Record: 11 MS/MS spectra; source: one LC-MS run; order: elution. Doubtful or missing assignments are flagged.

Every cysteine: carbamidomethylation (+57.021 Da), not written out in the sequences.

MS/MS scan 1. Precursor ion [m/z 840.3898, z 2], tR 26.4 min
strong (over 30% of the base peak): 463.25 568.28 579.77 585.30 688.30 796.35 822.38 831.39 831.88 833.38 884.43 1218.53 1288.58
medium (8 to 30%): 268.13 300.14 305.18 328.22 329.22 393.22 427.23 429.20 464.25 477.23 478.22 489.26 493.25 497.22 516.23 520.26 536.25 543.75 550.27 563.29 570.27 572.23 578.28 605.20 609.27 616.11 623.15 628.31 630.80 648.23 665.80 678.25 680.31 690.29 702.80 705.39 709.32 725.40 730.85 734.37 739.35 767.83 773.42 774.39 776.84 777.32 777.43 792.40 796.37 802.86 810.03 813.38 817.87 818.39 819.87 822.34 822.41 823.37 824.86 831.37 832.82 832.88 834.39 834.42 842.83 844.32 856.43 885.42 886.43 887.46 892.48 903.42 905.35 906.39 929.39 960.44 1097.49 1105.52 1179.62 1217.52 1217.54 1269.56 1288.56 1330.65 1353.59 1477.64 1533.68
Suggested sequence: LGREEPAMSMDASTGK
Conf.: 99%
Could also be: nothing close
Peak identities:
ion	m/z
y3	305.18
y5	463.25
y6	578.28
y7	709.32
y8	796.35
y13	1353.59
b5	585.30
b8	884.43
b11	1217.52
b11++	609.27
b12	1288.56
b13++	688.30
b15	1533.68
b5-NH3	568.28
b9-H2O++	477.23
a8	856.43
p-H2O++	831.39
p-NH3++	831.88
int. PAM	300.14

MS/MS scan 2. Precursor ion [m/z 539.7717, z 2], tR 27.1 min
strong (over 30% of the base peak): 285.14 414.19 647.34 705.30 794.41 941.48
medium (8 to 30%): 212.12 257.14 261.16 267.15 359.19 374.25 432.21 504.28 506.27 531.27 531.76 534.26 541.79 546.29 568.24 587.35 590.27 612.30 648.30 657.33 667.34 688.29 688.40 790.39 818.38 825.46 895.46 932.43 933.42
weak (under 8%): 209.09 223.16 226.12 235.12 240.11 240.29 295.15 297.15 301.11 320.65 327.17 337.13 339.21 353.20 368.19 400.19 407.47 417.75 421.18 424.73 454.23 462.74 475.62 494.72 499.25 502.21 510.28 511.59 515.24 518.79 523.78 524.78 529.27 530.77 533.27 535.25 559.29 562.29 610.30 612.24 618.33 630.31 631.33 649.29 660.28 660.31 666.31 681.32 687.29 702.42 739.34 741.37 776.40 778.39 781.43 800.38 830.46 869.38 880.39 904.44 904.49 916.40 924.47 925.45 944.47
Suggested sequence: HFFTGDLNK
Conf.: 99%
Could also be: nothing close
Peak identities:
ion	m/z
y2	261.16
y3	374.25
y5	546.29
y6	647.34
y7	794.41
y8	941.48
b2	285.14
b3	432.21
b5	590.27
b6	705.30
b7	818.38
b8	932.43
y5-NH3	529.27
y6-NH3	630.31
y7-H2O	776.40
b3-H2O	414.19
b4-H2O	515.24
b6-H2O	687.29
b7-H2O	800.38
a2	257.14
a7	790.39
p-H2O++	530.77
int. FF-CO	267.15
int. FF	295.15
int. GDLN	400.19

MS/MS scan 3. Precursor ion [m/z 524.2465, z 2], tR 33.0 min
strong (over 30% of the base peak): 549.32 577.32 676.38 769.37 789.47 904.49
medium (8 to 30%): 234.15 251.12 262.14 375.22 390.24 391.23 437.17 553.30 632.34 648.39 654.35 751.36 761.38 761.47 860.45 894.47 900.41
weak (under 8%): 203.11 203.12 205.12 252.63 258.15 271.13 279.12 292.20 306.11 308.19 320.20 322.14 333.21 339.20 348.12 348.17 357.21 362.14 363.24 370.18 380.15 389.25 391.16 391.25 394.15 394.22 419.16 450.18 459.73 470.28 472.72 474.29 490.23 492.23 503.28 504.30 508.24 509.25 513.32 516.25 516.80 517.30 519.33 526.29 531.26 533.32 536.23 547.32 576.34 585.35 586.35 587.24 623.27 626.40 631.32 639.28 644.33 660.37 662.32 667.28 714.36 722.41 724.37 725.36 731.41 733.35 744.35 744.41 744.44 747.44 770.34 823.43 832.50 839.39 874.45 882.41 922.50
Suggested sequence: FMDTYGVSK
Conf.: 99%
Could also be: nothing close
Peak identities:
ion	m/z
y2	234.15
y3	333.21
y4	390.24
y5	553.30
y6	654.35
y7	769.37
y8	900.41
b2	279.12
b3	394.15
y7-H2O	751.36
y8-H2O	882.41
a2	251.12
int. TYG	322.14
int. MDT	348.12
int. DTY-H2O	362.14
int. DTY	380.15
int. DTYG	437.17

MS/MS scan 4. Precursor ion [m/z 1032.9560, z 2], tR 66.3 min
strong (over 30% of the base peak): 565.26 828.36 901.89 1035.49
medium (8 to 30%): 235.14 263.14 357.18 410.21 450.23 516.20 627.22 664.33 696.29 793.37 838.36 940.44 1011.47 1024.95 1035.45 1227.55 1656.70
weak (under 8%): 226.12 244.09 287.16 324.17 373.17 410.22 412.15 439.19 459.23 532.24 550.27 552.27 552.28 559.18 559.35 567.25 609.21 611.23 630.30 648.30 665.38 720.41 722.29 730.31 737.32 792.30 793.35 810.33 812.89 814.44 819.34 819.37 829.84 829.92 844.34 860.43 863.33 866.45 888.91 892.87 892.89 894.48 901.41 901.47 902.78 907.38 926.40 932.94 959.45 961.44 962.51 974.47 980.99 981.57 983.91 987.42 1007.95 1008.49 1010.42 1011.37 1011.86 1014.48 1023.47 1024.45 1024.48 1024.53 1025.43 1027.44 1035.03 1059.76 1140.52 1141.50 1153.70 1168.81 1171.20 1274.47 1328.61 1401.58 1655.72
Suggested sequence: VYFPDDTSEAFEVDSSTR
Conf.: 99%
Could also be: nothing close
Peak identities:
ion	m/z
y4	450.23
y5	565.26
y6	664.33
y7	793.37
y8	940.44
y9	1011.47
y10	1140.52
y11	1227.55
y12	1328.61
y15	1655.72
y15++	828.36
y16++	901.89
b2	263.14
b3	410.21
b6	737.32
b7	838.36
b12	1401.58
y15-H2O++	819.34
y16-H2O++	892.89
b8-H2O	907.38
a2	235.14
p-NH3++	1024.45
int. PDDTS	516.20

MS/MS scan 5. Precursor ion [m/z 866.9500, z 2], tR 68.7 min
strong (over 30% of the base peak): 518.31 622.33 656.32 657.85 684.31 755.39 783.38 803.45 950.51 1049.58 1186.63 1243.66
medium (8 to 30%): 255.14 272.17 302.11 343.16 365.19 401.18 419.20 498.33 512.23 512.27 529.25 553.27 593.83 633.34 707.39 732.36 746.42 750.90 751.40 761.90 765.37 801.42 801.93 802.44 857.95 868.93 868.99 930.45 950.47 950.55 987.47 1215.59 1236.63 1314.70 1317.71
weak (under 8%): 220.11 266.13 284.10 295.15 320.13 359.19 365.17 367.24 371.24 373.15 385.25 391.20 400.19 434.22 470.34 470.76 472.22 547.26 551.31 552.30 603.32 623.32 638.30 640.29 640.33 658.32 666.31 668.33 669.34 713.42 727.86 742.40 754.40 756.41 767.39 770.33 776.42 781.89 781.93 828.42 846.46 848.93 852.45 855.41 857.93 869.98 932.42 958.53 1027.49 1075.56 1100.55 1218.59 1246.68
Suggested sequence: MTSVAGHVFGIDFVPR
Conf.: 50%
Could also be: MTSVAGHVFGLDFVPR, probability 50%
Peak identities (best match):
ion	m/z
y2	272.17
y3	371.24
y4	518.31
y5	633.34
y6	746.42
y7	803.45
y8	950.51
y9	1049.58
y10	1186.63
y10++	593.83
y11	1243.66
y11++	622.33
y12	1314.70
y12++	657.85
y13++	707.39
y14++	750.90
y15++	801.42
b3	320.13
b4	419.20
b6	547.26
b7	684.31
b8	783.38
b9	930.45
b10	987.47
b11	1100.55
b12	1215.59
y2-NH3	255.14
y14-NH3++	742.40
b3-H2O	302.11
b4-H2O	401.18
b5-H2O	472.22
b6-H2O	529.25
b7-H2O	666.31
b8-H2O	765.37
a4	391.20
a7	656.32
a8	755.39
p-H2O++	857.95
int. AGH	266.13
int. TSVA	359.19
int. VAGH	365.19
y15++ M+1	801.93
Likely also present: VITAIYDLLGEENRK (2+), giving b4 385.25, b5 498.33, y6 732.36, b7 776.42, y8 958.53, y10 1236.63

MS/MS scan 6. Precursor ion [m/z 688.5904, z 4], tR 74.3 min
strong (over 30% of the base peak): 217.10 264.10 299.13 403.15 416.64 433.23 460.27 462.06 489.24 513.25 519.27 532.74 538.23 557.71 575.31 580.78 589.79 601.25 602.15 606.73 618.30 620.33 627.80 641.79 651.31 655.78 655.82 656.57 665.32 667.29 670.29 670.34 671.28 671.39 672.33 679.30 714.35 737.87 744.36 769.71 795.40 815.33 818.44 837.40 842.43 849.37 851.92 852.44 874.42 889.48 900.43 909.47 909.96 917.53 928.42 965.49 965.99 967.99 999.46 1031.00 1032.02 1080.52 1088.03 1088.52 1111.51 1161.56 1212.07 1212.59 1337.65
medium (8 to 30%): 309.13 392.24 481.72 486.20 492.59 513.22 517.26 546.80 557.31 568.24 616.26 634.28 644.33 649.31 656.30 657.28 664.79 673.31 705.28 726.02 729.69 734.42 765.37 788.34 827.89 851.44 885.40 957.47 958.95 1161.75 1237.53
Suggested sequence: INTTFNMIDLNHDGYIAKDEWLK
Conf.: 50%
Could also be: INTTFNMIDLNHDGYIAKDEWIK, probability 50%
Peak identities (best match):
ion	m/z
y4	575.31
y6	818.44
y7	889.48
y12++	737.87
y14++	851.44
y16++	965.49
y17++	1031.00
y18++	1088.03
y19++	1161.56
y20++	1212.07
b13++	765.37
y4-H2O	557.31
y5-H2O	672.33
y14-H2O++	842.43
y15-NH3++	900.43
b17-NH3++	958.95
b19-NH3++	1080.52
y16++ M+1	965.99

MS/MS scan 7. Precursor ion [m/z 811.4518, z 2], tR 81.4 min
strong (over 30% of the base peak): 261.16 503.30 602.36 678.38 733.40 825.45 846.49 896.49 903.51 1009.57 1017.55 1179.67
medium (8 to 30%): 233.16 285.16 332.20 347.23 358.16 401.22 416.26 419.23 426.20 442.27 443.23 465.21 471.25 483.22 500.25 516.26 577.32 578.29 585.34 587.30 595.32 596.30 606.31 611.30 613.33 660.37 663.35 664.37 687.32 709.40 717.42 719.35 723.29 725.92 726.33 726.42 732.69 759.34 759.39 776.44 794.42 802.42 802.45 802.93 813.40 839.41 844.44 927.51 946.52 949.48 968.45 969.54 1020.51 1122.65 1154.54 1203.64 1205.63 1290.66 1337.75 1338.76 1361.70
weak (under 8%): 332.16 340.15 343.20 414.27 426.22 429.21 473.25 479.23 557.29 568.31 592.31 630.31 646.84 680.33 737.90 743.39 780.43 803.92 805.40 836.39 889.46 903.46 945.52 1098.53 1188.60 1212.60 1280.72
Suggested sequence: GNIGTGILAFPYALSK
Conf.: 99%
Could also be: nothing close
Peak identities:
ion	m/z
y3	347.23
y6	678.38
y7	825.45
y8	896.49
y9	1009.57
y10	1122.65
y11	1179.67
y12	1280.72
y13	1337.75
y14++	725.92
b3	285.16
b5	443.23
b6	500.25
b7	613.33
b8	726.42
y6-H2O	660.37
b5-NH3	426.20
b6-NH3	483.22
b7-H2O	595.32
b7-NH3	596.30
b9-NH3	780.43
a7	585.34
p-H2O++	802.45
int. PYA	332.16
int. LAF	332.20
int. AFPY	479.23
y13 M+1	1338.76

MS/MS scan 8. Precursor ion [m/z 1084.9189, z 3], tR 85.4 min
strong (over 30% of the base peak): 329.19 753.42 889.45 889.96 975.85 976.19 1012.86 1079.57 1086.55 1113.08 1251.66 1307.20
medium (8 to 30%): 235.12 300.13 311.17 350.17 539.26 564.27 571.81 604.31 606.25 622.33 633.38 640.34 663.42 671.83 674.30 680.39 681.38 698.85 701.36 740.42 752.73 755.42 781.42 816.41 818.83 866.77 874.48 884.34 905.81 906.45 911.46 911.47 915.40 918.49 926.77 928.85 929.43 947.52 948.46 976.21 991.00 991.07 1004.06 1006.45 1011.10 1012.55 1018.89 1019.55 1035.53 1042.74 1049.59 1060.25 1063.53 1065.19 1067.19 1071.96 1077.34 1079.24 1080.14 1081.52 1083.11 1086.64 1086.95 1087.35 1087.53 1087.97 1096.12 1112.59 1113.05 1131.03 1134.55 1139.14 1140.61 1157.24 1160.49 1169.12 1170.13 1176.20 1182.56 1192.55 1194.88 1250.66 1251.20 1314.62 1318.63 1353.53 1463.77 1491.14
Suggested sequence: SLQPDVLYIPHLVPPHSLLANPVNCVMTK
Conf.: 90%
Could also be: nothing close
Peak identities:
ion	m/z
y8	948.46
y16++	889.45
y20++	1112.59
y21++	1169.12
y22++	1250.66
y23++	1307.20
b3	329.19
b6	640.34
b7	753.42
b17++	947.52
b18++	1004.06
b20++	1096.12
b23++	1251.20
b3-H2O	311.17
b6-H2O	622.33
b9-NH3	1012.55
p-NH3+++	1079.24
y16++ M+1	889.96
p-NH3+++ M+1	1079.57

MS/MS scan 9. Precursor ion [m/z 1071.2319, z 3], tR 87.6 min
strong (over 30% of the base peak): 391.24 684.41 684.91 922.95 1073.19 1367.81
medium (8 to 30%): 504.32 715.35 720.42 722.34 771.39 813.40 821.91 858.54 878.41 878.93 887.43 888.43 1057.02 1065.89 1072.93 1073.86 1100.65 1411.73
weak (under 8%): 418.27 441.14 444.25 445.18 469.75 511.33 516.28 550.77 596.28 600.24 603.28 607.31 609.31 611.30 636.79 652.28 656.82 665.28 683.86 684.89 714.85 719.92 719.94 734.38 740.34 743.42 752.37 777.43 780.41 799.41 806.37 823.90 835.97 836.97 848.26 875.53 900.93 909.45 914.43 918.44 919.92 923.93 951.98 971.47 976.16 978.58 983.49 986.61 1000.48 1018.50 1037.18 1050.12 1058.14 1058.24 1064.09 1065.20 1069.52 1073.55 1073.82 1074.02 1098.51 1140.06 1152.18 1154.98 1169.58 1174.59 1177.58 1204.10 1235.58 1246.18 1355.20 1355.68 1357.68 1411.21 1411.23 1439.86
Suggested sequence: SKDLYDPTHGSKVLTMAPGLNQLQILPFK
Conf.: 90%
Could also be: nothing close
Peak identities:
ion	m/z
y3	391.24
y4	504.32
y7	858.54
y8	986.61
y9	1100.65
y12	1367.81
y12++	684.41
y13++	719.92
y15++	835.97
b4	444.25
b5	607.31
b6	722.34
b13++	714.85
b14++	771.39
b17++	922.95
b18++	971.47
b22++	1177.58
b26++	1411.23
b12-NH3++	656.82
b15-NH3++	813.40
b16-NH3++	878.93
b17-NH3++	914.43
y12++ M+1	684.91
b13++ M+1	715.35

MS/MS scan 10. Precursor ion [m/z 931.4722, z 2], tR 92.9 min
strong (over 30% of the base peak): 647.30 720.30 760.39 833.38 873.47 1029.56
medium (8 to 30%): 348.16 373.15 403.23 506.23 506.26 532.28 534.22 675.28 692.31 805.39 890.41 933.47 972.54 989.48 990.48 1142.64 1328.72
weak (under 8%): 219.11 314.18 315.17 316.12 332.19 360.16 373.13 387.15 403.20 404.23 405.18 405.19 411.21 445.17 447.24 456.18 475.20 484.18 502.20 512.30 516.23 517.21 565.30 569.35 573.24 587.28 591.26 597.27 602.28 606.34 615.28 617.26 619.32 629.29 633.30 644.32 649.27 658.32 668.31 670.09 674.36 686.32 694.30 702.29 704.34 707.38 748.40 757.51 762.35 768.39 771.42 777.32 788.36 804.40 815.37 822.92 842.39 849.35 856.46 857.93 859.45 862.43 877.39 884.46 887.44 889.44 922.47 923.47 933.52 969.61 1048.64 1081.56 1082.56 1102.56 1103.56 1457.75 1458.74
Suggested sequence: FAEGEWIGVILDEAQGK
Conf.: 99%
Could also be: nothing close
Peak identities:
ion	m/z
y3	332.19
y4	403.23
y5	532.28
y6	647.30
y7	760.39
y8	873.47
y9	972.54
y10	1029.56
y11	1142.64
y12	1328.72
y13	1457.75
y16++	857.93
b2	219.11
b3	348.16
b4	405.18
b5	534.22
b6	720.30
b7	833.38
b8	890.41
b9	989.48
b10	1102.56
y3-H2O	314.18
y3-NH3	315.17
y6-H2O	629.29
y8-NH3	856.46
b6-H2O	702.29
b7-H2O	815.37
a5	506.23
a6	692.31
a7	805.39
p-H2O++	922.47
int. EGE	316.12
int. GEW	373.15
int. AEGE	387.15
int. EGEW	502.20
b9 M+1	990.48
b10 M+1	1103.56

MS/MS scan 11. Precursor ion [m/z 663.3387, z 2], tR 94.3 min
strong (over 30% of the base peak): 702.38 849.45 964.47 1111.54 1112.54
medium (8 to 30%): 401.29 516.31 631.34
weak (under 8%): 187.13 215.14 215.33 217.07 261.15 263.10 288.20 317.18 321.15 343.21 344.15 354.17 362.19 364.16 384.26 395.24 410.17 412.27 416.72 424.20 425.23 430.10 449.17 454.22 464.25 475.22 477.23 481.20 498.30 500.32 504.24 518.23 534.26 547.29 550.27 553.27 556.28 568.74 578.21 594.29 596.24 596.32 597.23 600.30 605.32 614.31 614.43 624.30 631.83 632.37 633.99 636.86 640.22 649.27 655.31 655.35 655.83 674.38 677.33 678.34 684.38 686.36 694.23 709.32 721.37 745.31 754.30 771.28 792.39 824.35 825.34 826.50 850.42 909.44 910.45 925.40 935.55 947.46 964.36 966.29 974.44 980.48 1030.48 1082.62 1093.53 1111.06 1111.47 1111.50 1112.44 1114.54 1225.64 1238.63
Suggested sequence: TIFDFADDLLR
Conf.: 99%
Could also be: nothing close
Peak identities:
ion	m/z
y2	288.20
y3	401.29
y4	516.31
y5	631.34
y6	702.38
y7	849.45
y7++	425.23
y8	964.47
y9	1111.54
y9++	556.28
b2	215.14
b4	477.23
b5	624.30
b8	925.40
y3-NH3	384.26
y4-H2O	498.30
y5-NH3	614.31
y6-H2O	684.38
y9-H2O	1093.53
b6-H2O	677.33
int. FD	263.10
int. FDF	410.17
int. DFAD	449.17
y9 M+1	1112.54

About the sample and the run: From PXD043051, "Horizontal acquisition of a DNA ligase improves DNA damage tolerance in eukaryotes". Biological source: Adineta vaga. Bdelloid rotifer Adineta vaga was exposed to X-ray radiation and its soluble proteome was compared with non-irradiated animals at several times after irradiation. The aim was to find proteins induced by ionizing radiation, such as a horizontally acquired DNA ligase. Sample details: material: whole animal soluble protein extract. Digestion enzyme: trypsin. The mass spectrometer used for acquisition was timsTOF Pro.